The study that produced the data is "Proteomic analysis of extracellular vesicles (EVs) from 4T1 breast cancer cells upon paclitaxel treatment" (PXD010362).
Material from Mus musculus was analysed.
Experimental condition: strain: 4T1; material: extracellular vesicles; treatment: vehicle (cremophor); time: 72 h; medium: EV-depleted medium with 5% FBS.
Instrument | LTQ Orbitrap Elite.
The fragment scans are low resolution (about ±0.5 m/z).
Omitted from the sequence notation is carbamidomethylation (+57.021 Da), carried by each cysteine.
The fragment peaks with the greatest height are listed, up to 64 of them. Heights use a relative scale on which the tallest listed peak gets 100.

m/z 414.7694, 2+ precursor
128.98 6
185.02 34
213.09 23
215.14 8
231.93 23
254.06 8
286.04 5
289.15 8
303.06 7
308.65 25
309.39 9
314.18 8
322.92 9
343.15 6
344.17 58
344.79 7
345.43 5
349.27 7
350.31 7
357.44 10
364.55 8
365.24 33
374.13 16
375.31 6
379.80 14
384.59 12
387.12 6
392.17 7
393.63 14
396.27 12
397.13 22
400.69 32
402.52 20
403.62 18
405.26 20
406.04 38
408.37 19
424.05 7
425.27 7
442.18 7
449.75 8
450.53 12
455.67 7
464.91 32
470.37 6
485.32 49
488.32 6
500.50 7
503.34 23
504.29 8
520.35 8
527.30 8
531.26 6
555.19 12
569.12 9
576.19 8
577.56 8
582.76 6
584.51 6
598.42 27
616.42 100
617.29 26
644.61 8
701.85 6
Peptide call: no reliable match